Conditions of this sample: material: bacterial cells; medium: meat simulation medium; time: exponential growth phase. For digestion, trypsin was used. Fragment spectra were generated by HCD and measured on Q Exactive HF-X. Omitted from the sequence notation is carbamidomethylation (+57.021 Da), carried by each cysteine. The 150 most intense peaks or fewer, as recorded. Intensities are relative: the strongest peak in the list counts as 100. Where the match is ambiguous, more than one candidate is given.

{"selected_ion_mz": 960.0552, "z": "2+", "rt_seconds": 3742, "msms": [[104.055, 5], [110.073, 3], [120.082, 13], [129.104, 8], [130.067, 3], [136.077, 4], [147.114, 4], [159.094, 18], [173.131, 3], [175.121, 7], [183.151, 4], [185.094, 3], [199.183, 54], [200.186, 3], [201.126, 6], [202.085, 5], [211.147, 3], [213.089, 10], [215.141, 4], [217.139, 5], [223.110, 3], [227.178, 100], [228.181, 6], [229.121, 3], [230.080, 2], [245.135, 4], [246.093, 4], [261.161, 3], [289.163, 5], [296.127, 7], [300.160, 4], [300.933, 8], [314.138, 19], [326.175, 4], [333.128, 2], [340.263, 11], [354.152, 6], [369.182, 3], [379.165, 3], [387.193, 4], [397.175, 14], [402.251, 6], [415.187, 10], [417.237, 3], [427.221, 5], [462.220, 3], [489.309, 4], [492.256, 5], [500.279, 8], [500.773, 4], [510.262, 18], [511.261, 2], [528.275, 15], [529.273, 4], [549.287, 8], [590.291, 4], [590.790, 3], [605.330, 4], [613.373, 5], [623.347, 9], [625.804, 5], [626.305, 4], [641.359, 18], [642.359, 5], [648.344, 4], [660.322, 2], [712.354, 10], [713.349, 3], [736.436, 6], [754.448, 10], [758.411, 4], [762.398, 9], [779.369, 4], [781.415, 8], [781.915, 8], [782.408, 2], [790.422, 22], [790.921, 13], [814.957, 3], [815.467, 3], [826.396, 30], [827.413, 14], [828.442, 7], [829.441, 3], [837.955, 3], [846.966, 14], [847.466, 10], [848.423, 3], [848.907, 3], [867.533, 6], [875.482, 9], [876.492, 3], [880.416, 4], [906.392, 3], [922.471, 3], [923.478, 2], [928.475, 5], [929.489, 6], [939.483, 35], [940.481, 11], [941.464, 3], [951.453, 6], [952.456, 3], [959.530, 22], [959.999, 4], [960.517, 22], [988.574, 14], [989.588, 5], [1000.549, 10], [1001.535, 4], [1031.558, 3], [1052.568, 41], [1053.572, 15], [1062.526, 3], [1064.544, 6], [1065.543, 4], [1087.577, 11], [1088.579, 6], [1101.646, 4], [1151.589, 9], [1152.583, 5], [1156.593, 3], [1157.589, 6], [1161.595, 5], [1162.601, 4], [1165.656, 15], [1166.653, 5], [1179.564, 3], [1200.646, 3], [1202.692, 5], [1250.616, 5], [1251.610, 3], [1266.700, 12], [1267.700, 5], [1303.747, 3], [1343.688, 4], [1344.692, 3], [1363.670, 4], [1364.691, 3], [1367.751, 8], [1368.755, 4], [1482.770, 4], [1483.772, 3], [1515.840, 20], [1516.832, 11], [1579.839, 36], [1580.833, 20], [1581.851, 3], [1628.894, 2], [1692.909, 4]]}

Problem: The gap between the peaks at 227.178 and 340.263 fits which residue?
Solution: The match is leucine or isoleucine (L/I): gap 113.085, residue mass 113.084.

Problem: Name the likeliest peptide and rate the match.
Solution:
1. IILPDTTILLNYM(ox)LNR 99%

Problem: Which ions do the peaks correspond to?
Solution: immonium M = 104.055, immonium Y = 136.077, y1 = 175.121, LP-CO internal = 183.151, PD-CO internal = 185.094, a2 = 199.183, a2 isotope = 200.186, LP internal = 211.147, PD internal = 213.089, TI internal = 215.141, b2 = 227.178, b2 isotope = 228.181, y2 = 289.163, PDT-H2O internal = 296.127, PDT internal = 314.138, LPD internal = 326.175, b3 = 340.263, y3 = 402.251, PDTT internal = 415.187, LPDT internal = 427.221, PDTTI internal = 528.275, y4 = 549.287, PDTTIL internal = 641.359, PDTTIL internal isotope = 642.359, y5 = 712.354, b7-H2O = 736.436, b7 = 754.448, y6-CH4SO = 762.398, y13-H2O++ = 781.415, y13-H2O++ isotope = 781.915, y13++ = 790.422, y13++ isotope = 790.921, y6 = 826.396, y14-H2O++ = 837.955, y14++ = 846.966, y14++ isotope = 847.466, b8 = 867.533, y7-CH4SO = 875.482, y7-CH4SO isotope = 876.492, y7 = 939.483, y7 isotope = 940.481, y8-CH4SO = 988.574, y8 = 1052.568, y8 isotope = 1053.572, y9 = 1165.656, y9 isotope = 1166.653, y10 = 1266.700, y10 isotope = 1267.700, y11-CH4SO = 1303.747, y11 = 1367.751, y11 isotope = 1368.755, y12 = 1482.770, y12 isotope = 1483.772, y13-CH4SO = 1515.840, y13-CH4SO isotope = 1516.832, y13 = 1579.839, y13 isotope = 1580.833, y14 = 1692.909
Apparently also in the isolation window: KTSETTMTAIDALSNMGF [z=2] - y2 = 223.110, y3 = 354.152, b7 = 779.369, b8 = 880.416, b9 = 951.453, b10 = 1064.544, b11 = 1179.564, b12 = 1250.616